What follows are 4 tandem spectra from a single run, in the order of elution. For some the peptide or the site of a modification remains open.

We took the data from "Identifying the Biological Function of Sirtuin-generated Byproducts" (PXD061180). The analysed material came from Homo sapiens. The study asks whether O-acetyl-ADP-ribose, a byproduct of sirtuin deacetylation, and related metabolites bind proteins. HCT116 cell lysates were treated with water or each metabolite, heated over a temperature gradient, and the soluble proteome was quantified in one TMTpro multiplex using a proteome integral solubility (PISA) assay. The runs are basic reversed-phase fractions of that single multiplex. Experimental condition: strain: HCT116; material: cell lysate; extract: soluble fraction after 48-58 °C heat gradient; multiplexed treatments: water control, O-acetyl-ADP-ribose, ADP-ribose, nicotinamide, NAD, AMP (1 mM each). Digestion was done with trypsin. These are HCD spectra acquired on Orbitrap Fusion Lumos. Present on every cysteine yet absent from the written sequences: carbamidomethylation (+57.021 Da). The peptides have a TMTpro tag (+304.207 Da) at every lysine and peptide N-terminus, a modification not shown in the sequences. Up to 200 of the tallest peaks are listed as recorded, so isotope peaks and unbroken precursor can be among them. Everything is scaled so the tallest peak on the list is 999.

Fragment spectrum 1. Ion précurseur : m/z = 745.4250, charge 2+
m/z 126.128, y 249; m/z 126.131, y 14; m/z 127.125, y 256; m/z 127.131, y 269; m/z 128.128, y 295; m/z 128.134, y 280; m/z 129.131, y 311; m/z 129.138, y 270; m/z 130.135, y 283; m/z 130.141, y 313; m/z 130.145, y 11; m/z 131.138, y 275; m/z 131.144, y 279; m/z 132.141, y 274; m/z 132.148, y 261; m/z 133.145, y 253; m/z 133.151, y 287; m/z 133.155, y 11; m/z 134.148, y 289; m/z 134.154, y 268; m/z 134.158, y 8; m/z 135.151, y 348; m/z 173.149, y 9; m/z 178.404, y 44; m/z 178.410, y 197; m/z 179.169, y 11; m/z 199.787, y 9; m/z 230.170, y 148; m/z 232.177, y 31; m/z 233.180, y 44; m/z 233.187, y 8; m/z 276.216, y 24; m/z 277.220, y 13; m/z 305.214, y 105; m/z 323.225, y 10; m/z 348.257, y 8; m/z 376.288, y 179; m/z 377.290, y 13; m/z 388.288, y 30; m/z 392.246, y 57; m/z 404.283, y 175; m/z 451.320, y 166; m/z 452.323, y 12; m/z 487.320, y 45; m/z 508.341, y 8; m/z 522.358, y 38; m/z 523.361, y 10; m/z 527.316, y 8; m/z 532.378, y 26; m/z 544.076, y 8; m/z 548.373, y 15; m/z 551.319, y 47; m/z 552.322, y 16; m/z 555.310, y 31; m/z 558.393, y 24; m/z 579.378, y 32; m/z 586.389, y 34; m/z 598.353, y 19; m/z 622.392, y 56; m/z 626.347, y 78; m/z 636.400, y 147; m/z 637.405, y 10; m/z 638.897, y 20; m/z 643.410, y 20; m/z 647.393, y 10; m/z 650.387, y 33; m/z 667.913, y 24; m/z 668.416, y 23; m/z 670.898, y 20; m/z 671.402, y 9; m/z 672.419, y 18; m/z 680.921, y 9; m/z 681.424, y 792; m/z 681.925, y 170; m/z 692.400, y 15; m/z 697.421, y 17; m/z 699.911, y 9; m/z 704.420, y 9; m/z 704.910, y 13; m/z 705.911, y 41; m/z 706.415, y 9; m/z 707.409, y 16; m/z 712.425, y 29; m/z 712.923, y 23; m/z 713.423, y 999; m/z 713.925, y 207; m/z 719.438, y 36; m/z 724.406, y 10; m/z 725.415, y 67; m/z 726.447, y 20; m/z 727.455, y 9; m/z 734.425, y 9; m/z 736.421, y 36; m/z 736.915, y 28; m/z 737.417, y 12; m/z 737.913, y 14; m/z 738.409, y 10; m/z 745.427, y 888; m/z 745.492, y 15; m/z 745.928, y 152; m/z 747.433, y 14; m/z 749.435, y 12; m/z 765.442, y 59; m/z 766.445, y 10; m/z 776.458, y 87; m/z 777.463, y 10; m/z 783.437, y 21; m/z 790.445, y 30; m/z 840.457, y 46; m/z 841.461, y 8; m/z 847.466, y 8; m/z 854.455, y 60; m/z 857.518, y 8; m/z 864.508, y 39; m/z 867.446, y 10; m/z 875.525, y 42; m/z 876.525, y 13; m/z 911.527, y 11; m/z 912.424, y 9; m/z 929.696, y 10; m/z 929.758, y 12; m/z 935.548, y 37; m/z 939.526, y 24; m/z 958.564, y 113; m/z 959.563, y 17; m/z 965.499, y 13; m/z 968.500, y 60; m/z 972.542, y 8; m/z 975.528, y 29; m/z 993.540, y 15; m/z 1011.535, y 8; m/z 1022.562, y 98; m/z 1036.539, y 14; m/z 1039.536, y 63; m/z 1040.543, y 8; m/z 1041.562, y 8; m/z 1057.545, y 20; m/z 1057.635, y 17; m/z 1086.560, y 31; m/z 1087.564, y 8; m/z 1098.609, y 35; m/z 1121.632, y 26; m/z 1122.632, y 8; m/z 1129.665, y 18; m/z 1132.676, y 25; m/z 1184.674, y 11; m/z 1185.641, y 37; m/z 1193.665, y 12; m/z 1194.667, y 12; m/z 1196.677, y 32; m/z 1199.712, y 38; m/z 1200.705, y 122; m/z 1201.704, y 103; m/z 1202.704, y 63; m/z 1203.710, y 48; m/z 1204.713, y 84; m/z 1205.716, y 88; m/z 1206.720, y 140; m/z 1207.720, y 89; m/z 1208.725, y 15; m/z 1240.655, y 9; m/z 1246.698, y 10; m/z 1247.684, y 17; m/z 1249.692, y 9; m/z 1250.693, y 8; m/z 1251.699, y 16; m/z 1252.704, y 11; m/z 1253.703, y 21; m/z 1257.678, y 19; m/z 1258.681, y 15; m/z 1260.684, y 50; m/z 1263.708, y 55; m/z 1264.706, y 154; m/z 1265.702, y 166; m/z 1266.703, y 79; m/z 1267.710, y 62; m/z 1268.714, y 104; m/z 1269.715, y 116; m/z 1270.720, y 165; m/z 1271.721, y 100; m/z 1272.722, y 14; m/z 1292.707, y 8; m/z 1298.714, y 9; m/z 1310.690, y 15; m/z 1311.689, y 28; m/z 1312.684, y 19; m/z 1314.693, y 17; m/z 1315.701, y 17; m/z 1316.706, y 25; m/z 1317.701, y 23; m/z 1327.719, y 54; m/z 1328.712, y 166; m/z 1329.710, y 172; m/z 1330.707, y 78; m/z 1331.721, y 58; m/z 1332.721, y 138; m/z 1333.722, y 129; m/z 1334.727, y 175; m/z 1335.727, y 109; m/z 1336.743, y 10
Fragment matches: 451.320: y1 +K; 522.358: y2 +A; 636.400: y3 +N; 765.442: y4 +E; 864.508: y5 +V; 935.548: y6 +A; 1098.609: y7 +Y; 392.246: b1 +S; 555.310: b2 +Y; 626.347: b3 +A; 725.415: b4 +V; 854.455: b5 +E; 968.500: b6 +N; 1039.536: b7 +A; 747.433: y4-H2O; 707.409: b4-H2O; 527.316: a2; 598.353: a3; 697.421: a4; 736.421: prec-H2O²⁺; 745.427: prec²⁺; 305.214: whole tag; 126.128: reporter ion; 126.131: reporter ion; 127.125: reporter ion; 127.131: reporter ion; 128.128: reporter ion; 128.134: reporter ion; 129.131: reporter ion; 129.138: reporter ion; 130.135: reporter ion; 130.141: reporter ion; 130.145: reporter ion; 131.138: reporter ion; 131.144: reporter ion; 132.141: reporter ion; 132.148: reporter ion; 133.145: reporter ion; 133.151: reporter ion; 133.155: reporter ion; 134.148: reporter ion; 134.154: reporter ion; 134.158: reporter ion; 135.151: reporter ion; 452.323: y1 M+1; 523.361: y2 M+1; 637.405: y3 M+1; 745.928: prec²⁺ M+1; 766.445: y4 M+1; 1040.543: b7 M+1
Hits:
* SYAVENAK	90%
Modified residues: only the fixed ones; Intensity explained: 48%; Bond coverage: 7 of 7; From protein: Tryptophan--tRNA ligase, cytoplasmic (WARS1, P23381); Residues: 213-220; Protein's organism: Homo sapiens; Precursor neutral mass: 1488.835 Da

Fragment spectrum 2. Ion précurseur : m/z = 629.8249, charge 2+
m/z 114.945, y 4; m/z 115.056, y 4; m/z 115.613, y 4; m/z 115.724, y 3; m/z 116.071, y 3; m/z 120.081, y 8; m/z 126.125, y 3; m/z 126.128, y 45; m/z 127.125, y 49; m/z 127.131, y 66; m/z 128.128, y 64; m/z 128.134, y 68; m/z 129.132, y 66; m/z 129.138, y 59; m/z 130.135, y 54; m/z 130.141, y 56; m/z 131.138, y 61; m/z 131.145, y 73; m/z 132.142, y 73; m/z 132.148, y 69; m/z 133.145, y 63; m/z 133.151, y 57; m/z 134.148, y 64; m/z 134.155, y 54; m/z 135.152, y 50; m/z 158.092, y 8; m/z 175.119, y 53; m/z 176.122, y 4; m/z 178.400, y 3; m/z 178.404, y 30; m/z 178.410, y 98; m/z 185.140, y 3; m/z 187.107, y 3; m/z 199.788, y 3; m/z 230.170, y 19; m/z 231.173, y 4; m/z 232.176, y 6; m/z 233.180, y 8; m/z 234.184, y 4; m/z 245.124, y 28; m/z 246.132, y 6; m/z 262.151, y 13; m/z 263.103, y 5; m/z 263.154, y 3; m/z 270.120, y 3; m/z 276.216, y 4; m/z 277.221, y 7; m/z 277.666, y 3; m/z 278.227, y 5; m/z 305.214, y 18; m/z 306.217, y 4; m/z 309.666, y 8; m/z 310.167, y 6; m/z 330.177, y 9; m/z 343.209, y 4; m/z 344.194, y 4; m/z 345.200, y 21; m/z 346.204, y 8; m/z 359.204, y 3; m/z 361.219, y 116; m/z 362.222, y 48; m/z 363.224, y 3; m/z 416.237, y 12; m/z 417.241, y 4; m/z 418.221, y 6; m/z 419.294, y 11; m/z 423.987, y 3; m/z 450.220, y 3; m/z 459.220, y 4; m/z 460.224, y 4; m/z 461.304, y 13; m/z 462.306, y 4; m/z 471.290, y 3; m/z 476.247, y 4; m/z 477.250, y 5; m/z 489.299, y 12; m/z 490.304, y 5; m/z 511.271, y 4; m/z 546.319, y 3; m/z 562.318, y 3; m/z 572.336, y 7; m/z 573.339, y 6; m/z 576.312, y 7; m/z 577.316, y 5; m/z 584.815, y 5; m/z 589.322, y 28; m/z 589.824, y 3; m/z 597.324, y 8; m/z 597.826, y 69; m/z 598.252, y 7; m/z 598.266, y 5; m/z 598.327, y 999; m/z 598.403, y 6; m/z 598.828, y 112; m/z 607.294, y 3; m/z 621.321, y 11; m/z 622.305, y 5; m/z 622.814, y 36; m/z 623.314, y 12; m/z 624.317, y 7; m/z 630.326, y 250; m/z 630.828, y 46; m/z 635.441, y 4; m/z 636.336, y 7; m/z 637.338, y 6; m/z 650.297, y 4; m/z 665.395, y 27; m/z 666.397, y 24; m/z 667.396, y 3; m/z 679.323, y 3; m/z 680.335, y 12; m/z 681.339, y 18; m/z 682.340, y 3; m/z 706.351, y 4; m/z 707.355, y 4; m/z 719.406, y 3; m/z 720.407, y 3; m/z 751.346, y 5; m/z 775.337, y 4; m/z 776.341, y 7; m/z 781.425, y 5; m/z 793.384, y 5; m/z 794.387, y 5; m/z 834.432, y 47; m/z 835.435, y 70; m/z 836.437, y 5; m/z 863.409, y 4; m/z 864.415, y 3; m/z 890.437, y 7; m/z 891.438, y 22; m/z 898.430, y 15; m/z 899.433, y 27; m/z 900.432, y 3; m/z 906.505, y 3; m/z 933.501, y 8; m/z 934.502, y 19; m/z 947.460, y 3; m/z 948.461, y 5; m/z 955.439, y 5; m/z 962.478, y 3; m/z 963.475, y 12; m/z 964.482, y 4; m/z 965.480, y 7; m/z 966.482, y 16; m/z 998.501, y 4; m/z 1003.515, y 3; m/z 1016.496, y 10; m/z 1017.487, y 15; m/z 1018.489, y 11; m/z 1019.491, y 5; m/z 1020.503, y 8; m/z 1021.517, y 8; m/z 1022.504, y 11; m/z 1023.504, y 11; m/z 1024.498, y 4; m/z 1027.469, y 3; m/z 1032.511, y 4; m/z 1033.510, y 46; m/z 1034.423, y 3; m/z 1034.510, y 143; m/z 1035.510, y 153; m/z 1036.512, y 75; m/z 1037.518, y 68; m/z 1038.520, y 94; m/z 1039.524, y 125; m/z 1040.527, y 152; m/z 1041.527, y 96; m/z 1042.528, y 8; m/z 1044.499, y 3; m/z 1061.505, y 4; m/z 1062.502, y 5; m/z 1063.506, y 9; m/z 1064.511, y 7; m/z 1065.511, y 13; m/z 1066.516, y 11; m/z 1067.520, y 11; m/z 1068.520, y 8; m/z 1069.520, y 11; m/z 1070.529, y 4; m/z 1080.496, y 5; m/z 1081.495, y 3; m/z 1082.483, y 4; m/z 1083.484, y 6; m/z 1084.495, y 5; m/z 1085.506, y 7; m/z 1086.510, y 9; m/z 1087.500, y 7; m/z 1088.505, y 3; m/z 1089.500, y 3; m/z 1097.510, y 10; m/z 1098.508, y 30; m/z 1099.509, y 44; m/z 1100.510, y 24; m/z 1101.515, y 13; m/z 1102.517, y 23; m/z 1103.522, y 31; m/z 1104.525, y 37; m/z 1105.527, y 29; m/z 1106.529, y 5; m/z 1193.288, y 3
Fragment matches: 175.119: y1 +R; 262.151: y2 +S; 361.219: y3 +V; 476.247: y4 +D; 489.299: b2 +PS; 636.336: b3 +M[Oxidation]; 898.430: b5 +FD; 158.092: y1-NH3; 245.124: y2-NH3; 343.209: y3-H2O; 344.194: y3-NH3; 459.220: y4-NH3; 706.351: y6-CH4SO; 793.384: y7-CH4SO; 471.290: b2-H2O; 572.336: b3-CH4SO; 719.406: b4-CH4SO; 834.432: b5-CH4SO; 933.501: b6-CH4SO; 461.304: a2; 597.826: prec-CH4SO²⁺; 120.081: immonium F; 305.214: whole tag; 126.125: reporter ion; 126.128: reporter ion; 127.125: reporter ion; 127.131: reporter ion; 128.128: reporter ion; 128.134: reporter ion; 129.132: reporter ion; 129.138: reporter ion; 130.135: reporter ion; 130.141: reporter ion; 131.138: reporter ion; 131.145: reporter ion; 132.142: reporter ion; 132.148: reporter ion; 133.145: reporter ion; 133.151: reporter ion; 134.148: reporter ion; 134.155: reporter ion; 135.152: reporter ion; 176.122: y1 M+1; 263.154: y2 M+1; 306.217: whole tag M+1; 362.222: y3 M+1; 363.224: y3 M+2; 462.306: a2 M+1; 490.304: b2 M+1; 720.407: b4-CH4SO M+1
Hits:
* PSM[Oxidation]FDVSR	65%
Precursor neutral mass: 1257.635 Da

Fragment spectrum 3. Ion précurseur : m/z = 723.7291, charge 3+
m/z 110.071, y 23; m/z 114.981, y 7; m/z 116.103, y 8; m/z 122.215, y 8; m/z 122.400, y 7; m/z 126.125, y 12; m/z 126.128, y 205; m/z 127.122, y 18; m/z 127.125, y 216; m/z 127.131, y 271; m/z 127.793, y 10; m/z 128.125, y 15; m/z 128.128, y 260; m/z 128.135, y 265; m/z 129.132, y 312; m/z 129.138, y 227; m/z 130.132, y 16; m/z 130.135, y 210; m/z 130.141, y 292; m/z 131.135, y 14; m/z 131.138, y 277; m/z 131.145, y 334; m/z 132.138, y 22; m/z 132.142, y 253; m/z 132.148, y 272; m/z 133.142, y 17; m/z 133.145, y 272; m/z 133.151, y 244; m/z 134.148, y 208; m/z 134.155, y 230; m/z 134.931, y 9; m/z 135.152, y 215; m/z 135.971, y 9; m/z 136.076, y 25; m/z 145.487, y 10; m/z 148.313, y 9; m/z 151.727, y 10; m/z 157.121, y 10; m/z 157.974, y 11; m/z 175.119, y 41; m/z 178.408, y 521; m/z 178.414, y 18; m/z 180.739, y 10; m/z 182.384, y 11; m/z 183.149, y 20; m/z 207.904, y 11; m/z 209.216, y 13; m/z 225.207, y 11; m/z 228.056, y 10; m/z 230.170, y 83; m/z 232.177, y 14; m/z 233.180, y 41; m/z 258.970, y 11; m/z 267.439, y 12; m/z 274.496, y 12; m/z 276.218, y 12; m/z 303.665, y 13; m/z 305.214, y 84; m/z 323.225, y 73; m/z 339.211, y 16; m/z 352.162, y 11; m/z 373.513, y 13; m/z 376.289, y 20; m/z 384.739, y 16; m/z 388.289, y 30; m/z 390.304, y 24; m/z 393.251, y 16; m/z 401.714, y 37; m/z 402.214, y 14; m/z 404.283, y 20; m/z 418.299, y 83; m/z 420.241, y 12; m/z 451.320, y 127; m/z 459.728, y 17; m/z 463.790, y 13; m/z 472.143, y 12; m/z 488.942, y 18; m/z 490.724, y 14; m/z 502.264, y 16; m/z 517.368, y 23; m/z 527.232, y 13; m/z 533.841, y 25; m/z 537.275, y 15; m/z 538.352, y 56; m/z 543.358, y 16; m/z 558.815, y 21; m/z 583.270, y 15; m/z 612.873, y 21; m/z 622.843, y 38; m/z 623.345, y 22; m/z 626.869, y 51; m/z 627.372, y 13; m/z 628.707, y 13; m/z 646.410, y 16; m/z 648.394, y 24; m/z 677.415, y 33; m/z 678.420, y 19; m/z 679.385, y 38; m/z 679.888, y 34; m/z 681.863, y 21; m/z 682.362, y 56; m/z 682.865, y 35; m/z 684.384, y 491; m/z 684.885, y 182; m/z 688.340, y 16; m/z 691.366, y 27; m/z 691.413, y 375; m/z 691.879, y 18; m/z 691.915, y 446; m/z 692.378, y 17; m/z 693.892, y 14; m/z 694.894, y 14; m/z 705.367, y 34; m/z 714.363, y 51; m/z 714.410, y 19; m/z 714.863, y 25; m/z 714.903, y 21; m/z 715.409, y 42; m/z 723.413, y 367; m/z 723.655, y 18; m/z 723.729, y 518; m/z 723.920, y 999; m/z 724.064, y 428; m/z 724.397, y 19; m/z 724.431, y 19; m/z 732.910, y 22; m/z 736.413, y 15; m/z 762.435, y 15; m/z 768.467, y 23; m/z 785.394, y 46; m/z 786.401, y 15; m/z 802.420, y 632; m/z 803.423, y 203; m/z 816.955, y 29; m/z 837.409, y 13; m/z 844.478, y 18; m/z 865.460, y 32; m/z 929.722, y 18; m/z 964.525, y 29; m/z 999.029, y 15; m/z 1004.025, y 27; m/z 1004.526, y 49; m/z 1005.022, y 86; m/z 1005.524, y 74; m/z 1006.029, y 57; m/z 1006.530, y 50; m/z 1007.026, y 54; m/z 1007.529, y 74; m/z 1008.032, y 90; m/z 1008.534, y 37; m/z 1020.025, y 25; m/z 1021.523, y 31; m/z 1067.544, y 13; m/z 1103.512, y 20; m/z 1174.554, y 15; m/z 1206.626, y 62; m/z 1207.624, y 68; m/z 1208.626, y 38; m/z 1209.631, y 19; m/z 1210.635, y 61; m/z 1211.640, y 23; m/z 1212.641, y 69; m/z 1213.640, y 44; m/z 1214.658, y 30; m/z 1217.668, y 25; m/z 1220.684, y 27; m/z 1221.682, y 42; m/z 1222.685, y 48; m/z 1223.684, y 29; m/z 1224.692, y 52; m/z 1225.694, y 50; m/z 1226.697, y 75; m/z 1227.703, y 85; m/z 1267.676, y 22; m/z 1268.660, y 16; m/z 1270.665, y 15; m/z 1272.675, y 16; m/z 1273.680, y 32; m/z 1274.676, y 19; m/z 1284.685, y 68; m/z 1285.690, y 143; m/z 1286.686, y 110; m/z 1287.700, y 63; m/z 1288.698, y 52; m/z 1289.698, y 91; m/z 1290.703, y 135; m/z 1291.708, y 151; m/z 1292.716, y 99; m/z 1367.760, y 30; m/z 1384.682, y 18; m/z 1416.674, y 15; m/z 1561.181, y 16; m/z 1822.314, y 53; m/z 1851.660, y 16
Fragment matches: 175.119: y1 +R; 537.275: y4 +YQA; 705.367: y6 +PA; 802.420: y7 +P; 401.714: y7²⁺; 1103.512: y10 +GED; 1174.554: y11 +A; 1384.682: y13 +PL; 404.283: b1 +V; 393.251: b4²⁺ +RPQ; 533.841: b7²⁺ +PLA; 626.869: b9²⁺ +GE; 1367.760: b10 +D; 684.384: b10²⁺; 732.910: b11²⁺ +P; 816.955: b13²⁺ +PA; 688.340: y6-NH3; 785.394: y7-NH3; 543.358: b2-NH3; 768.467: b4-NH3; 384.739: b4-NH3²⁺; 376.289: a1; 723.729: prec³⁺; 583.270: int(PLAGED); 136.076: immonium Y; 305.214: whole tag; 126.125: reporter ion; 126.128: reporter ion; 127.122: reporter ion; 127.125: reporter ion; 127.131: reporter ion; 128.125: reporter ion; 128.128: reporter ion; 128.135: reporter ion; 129.132: reporter ion; 129.138: reporter ion; 130.132: reporter ion; 130.135: reporter ion; 130.141: reporter ion; 131.135: reporter ion; 131.138: reporter ion; 131.145: reporter ion; 132.138: reporter ion; 132.142: reporter ion; 132.148: reporter ion; 133.142: reporter ion; 133.145: reporter ion; 133.151: reporter ion; 134.148: reporter ion; 134.155: reporter ion; 135.152: reporter ion; 402.214: y7²⁺ M+1; 627.372: b9²⁺ M+1; 684.885: b10²⁺ M+1; 724.064: prec³⁺ M+1; 724.397: prec³⁺ M+2; 786.401: y7-NH3 M+1; 803.423: y7 M+1
Hits:
* VRPQPLAGEDPPAYQAR	99%
Modified residues: only the fixed ones; Intensity explained: 52%; Bond coverage: 9 of 16; From protein: E3 ubiquitin-protein ligase RNF31 (RNF31, Q96EP0); Residues: 1036-1052; Protein's organism: Homo sapiens; Precursor neutral mass: 2168.165 Da

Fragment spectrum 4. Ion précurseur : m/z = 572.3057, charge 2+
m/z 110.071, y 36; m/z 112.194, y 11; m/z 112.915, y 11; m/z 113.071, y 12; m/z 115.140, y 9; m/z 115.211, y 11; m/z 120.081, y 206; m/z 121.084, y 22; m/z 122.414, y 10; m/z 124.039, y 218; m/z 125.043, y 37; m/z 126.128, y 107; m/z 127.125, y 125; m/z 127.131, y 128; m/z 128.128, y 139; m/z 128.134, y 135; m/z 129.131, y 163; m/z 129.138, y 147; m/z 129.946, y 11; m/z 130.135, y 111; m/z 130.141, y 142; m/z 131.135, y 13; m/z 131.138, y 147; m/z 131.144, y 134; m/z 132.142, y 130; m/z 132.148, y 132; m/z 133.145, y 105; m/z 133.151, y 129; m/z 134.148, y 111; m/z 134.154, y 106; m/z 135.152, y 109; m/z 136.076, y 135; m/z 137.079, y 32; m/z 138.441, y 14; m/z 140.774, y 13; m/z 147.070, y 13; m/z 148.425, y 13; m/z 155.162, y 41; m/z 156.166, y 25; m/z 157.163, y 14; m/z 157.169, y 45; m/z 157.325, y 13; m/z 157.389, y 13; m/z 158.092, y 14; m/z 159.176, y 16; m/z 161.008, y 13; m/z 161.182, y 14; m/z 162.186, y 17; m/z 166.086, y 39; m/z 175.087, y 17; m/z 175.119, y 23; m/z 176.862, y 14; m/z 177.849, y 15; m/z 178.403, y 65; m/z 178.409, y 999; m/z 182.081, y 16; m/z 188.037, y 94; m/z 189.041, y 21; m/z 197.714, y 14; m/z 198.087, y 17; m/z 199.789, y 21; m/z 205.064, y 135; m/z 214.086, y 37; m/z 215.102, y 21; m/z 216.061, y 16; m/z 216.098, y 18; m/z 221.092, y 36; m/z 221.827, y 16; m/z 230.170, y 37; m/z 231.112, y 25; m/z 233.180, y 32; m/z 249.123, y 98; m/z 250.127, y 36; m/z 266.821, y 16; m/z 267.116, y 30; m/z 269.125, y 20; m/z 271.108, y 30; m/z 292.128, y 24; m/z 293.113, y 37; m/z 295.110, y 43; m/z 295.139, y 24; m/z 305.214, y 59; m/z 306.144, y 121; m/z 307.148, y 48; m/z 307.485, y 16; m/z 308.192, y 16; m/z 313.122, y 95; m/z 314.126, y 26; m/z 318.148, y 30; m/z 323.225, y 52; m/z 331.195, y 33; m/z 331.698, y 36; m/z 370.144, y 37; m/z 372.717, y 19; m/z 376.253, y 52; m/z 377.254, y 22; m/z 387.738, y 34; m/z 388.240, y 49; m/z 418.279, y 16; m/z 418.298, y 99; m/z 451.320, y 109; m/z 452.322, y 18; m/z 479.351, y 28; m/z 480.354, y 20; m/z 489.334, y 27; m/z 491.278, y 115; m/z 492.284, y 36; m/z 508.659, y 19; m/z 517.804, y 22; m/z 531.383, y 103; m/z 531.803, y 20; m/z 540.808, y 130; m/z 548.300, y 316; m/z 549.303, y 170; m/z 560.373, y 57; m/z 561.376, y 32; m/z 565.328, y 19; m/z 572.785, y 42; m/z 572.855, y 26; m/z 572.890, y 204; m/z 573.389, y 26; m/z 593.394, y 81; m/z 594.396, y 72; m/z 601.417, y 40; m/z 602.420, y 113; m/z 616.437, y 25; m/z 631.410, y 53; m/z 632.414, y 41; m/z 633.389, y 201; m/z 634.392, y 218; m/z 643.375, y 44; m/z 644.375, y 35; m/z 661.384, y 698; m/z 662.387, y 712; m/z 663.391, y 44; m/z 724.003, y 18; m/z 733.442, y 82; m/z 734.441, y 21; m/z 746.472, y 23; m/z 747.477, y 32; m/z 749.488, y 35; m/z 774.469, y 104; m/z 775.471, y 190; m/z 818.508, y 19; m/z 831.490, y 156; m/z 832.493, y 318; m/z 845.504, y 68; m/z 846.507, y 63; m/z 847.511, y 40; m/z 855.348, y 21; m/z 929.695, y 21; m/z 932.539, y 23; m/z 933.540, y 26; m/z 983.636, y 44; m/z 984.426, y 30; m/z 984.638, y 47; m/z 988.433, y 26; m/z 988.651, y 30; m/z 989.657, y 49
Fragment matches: 166.086: y1 +F; 313.122: y2 +M[Oxidation]; 370.144: y3 +G; 376.253: b1 +A; 491.278: b2 +D; 548.300: b3 +G; 661.384: b4 +L; 774.469: b5 +L; 831.490: b6 +G; 249.123: y2-CH4SO; 295.110: y2-H2O; 306.144: y3-CH4SO; 643.375: b4-H2O; 633.389: a4; 746.472: a5; 318.148: int(LGM[Oxidation]); 120.081: immonium F; 305.214: whole tag; 126.128: reporter ion; 127.125: reporter ion; 127.131: reporter ion; 128.128: reporter ion; 128.134: reporter ion; 129.131: reporter ion; 129.138: reporter ion; 130.135: reporter ion; 130.141: reporter ion; 131.135: reporter ion; 131.138: reporter ion; 131.144: reporter ion; 132.142: reporter ion; 132.148: reporter ion; 133.145: reporter ion; 133.151: reporter ion; 134.148: reporter ion; 134.154: reporter ion; 135.152: reporter ion; 121.084: immonium F M+1; 250.127: y2-CH4SO M+1; 307.148: y3-CH4SO M+1; 314.126: y2 M+1; 377.254: b1 M+1; 492.284: b2 M+1; 549.303: b3 M+1; 644.375: b4-H2O M+1
Hits:
* ADGLLGM[Oxidation]F	99%
Modified residues: oxidation on M7; Intensity explained: 44%; Bond coverage: 7 of 7; From protein: ER membrane protein complex subunit 1 (EMC1, Q8N766); Residues: 477-484; Protein's organism: Homo sapiens; Precursor neutral mass: 1142.597 Da